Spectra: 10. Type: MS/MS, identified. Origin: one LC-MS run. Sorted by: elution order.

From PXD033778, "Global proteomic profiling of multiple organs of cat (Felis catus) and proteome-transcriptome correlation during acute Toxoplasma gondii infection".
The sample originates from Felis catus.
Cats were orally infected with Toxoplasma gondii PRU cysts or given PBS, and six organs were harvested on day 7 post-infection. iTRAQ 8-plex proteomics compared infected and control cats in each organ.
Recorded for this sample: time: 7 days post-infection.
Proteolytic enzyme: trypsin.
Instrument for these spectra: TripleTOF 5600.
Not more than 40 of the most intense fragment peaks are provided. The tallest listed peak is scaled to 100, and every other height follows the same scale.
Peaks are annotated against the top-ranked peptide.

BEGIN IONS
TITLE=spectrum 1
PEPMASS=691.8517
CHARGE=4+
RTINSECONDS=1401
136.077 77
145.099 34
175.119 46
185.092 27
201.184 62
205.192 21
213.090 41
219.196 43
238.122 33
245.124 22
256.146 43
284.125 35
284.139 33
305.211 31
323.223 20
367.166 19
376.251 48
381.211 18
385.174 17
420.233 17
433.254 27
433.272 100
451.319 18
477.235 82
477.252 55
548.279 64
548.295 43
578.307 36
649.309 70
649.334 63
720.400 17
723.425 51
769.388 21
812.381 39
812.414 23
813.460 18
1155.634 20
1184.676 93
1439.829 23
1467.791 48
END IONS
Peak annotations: 136.077 imm Y, 175.119 y1, 245.124 y2-NH3, 256.146 internal-PW-CO, 284.125 internal-PDA, 284.139 internal-PW, 305.211 cleaved tag, 376.251 b1, 385.174 internal-PDAT, 477.235 y5, 548.279 y6, 578.307 b3, 649.309 y13++, 649.334 y7, 812.381 y8, 1184.676 b6, 1467.791 b8
Assignment: (itraq8)-ASDSSK(itraq8)PWPDATTYTAGSASR
Assignment confidence: high
Share of listed intensity explained: 53%
Backbone bonds with an ion: 9 of 20
Neutral mass: 2763.378 Da

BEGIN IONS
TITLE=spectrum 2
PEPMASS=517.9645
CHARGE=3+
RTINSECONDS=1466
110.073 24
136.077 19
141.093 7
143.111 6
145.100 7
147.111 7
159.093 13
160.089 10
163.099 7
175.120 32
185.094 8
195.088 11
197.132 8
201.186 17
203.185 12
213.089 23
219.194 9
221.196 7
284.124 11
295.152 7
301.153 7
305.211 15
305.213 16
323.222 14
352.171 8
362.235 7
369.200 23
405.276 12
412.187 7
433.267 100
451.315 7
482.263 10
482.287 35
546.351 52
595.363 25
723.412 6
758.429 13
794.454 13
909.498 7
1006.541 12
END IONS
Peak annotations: 110.073 imm H, 175.120 y1, 195.088 internal-GH, 284.124 internal-PDA, 295.152 y2-NH3, 305.211 cleaved tag, 352.171 y3-NH3, 369.200 y3, 405.276 a1, 433.267 b1, 482.287 y4, 546.351 b2, 595.363 y5, 723.412 y6, 758.429 b4, 794.454 y7, 909.498 y8, 1006.541 y9
Assignment: (itraq8)-QLPDAQILGHR
Assignment confidence: very high
Share of listed intensity explained: 64%
Backbone bonds with an ion: 9 of 10
Neutral mass: 1550.872 Da

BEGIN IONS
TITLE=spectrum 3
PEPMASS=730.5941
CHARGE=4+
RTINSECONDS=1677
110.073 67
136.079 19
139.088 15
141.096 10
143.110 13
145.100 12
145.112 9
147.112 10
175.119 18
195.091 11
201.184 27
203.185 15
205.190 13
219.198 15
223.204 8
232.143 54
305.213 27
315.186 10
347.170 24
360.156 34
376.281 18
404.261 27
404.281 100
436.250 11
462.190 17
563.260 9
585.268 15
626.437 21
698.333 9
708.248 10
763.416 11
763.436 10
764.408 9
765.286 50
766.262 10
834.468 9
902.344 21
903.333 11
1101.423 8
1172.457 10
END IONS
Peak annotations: 110.073 imm H, 175.119 y1, 232.143 y2, 305.213 cleaved tag, 347.170 y3, 360.156 internal-PFD, 376.281 a1, 404.281 b1, 462.190 y4, 708.248 y6, 763.436 b4, 764.408 b12-H2O++, 765.286 y7, 834.468 b5, 902.344 y8, 1101.423 y10, 1172.457 y11
Assignment: (itraq8)-VPFDAATLHTSTAMAAQHGMDDDGR
Assignment confidence: very high
Share of listed intensity explained: 61%
Backbone bonds with an ion: 12 of 24
Neutral mass: 2918.347 Da

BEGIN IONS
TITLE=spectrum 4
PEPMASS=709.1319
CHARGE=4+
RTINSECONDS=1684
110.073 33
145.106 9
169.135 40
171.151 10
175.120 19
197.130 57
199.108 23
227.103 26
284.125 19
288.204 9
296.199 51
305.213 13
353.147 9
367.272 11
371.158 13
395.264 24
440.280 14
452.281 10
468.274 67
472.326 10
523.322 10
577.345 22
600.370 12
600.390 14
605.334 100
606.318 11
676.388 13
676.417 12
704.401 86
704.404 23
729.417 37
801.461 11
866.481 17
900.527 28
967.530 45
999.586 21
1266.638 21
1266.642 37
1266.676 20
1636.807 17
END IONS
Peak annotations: 110.073 imm H, 169.135 internal-VP-CO, 175.120 y1, 197.130 internal-VP, 199.108 internal-PE-CO, 227.103 internal-PE, 284.125 internal-PEG, 288.204 y2, 296.199 internal-VPV, 305.213 cleaved tag, 371.158 internal-PEGS, 395.264 internal-VPVV, 440.280 a1, 468.274 b1, 472.326 y4, 577.345 a2, 600.390 y5, 605.334 b2, 676.417 a3, 704.404 b3, 729.417 y6, 801.461 b4, 866.481 y7, 900.527 b5, 967.530 y8, 999.586 b6, 1266.642 y11, 1636.807 y15
Assignment: (itraq8)-YHVPVVVVPEGSPSDTHEQAILR
Assignment confidence: very high
Share of listed intensity explained: 78%
Backbone bonds with an ion: 15 of 22
Neutral mass: 2832.498 Da

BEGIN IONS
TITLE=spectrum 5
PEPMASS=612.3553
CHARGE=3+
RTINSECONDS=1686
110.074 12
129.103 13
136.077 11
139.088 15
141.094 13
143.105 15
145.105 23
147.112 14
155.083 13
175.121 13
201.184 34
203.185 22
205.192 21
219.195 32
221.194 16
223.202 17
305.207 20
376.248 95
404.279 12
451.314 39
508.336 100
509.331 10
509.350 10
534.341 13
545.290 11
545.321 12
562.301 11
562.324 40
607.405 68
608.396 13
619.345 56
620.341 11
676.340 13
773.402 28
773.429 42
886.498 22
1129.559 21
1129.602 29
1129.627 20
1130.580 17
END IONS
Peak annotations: 376.248 b1, 451.314 y1, 508.336 y2, 562.324 b2, 607.405 y3, 619.345 b3, 773.429 b5, 886.498 b6, 1129.602 b9
Assignment: (itraq8)-AWGPGLEGGVVGK(itraq8)
Assignment confidence: very high
Share of listed intensity explained: 49%
Backbone bonds with an ion: 9 of 12
Neutral mass: 1834.044 Da

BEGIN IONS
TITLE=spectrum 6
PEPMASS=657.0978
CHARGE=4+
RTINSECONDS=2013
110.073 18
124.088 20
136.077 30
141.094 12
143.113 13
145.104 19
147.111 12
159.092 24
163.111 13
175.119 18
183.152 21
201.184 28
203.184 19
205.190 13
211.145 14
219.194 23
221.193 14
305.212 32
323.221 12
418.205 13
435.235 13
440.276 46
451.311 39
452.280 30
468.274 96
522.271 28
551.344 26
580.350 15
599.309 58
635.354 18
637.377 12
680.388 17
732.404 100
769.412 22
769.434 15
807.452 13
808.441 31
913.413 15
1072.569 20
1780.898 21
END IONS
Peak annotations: 110.073 imm H, 136.077 imm Y, 305.212 cleaved tag, 451.311 y1, 452.280 b1, 551.344 b2, 580.350 y2, 637.377 y3, 680.388 b3, 808.441 b4, 1072.569 y7
Assignment: (itraq8)-FVEQLGSYDPLPNSHGEK(itraq8)
Assignment confidence: high
Share of listed intensity explained: 27%
Backbone bonds with an ion: 8 of 17
Neutral mass: 2624.362 Da

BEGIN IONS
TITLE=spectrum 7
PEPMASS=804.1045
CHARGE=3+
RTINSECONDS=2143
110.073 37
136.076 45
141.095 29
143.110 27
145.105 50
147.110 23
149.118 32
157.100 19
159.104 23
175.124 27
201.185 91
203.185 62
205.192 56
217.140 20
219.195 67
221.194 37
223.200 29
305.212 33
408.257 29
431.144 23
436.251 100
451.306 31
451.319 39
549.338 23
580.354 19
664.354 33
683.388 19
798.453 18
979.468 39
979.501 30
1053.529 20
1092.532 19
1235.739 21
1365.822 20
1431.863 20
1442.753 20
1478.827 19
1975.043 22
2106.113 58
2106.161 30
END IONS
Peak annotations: 305.212 cleaved tag, 408.257 a1, 436.251 b1, 451.319 y1, 549.338 b2, 580.354 y2, 664.354 b3, 979.468 b6, 1431.863 y10, 1975.043 y15
Assignment: (itraq8)-MLDAEDIVGTLRPDEK(itraq8)
Assignment confidence: high
Share of listed intensity explained: 26%
Backbone bonds with an ion: 6 of 15
Neutral mass: 2409.292 Da

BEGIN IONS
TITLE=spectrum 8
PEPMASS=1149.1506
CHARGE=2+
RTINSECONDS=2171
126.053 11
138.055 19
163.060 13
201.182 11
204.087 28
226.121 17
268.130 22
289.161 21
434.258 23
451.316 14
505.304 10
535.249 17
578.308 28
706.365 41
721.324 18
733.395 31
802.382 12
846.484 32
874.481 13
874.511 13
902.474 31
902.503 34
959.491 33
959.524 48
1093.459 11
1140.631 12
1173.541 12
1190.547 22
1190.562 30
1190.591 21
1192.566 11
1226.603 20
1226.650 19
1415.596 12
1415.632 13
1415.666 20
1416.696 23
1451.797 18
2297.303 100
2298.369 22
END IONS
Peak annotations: 434.258 b1, 451.316 y1, 733.395 b4, 846.484 b5, 1140.631 y6, 1451.797 y9, 2297.303 prec
Assignment: (itraq8)-EAVELPLTHFELYK(itraq8)
Assignment confidence: high
Share of listed intensity explained: 25%
Backbone bonds with an ion: 5 of 13
Neutral mass: 2296.287 Da

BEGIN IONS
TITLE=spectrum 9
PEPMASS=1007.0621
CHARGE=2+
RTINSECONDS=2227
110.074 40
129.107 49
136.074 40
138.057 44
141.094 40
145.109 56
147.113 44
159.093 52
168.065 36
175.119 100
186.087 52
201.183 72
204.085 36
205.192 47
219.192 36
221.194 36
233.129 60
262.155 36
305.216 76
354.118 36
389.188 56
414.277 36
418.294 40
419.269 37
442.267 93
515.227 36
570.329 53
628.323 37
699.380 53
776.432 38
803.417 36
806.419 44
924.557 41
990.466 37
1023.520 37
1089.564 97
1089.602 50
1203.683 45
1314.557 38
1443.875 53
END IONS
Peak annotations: 110.074 imm H, 175.119 y1, 262.155 y2, 414.277 a1, 442.267 b1, 570.329 b2, 776.432 b11++, 924.557 b5, 1089.602 y10
Assignment: (itraq8)-HQQLLGEVLTQLSSR
Assignment confidence: high
Share of listed intensity explained: 25%
Backbone bonds with an ion: 6 of 14
Neutral mass: 2012.110 Da

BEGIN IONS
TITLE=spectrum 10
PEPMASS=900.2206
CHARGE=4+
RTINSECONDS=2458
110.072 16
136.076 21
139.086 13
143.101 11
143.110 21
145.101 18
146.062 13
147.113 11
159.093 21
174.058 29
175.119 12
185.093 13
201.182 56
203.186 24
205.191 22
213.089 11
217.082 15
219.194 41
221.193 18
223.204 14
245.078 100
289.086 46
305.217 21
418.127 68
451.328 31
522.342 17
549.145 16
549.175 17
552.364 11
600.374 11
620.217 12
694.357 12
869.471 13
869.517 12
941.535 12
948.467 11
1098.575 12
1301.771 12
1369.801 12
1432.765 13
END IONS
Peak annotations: 146.062 a1, 174.058 b1, 289.086 b2, 305.217 cleaved tag, 418.127 b3, 451.328 y1, 549.175 b4, 620.217 b5, 869.517 y5
Assignment: (ac)-MDEMATTQISK(itraq8)DELDELK(itraq8)EAFAK(itraq8)
Assignment confidence: high
Share of listed intensity explained: 29%
Backbone bonds with an ion: 7 of 22
Neutral mass: 3596.853 Da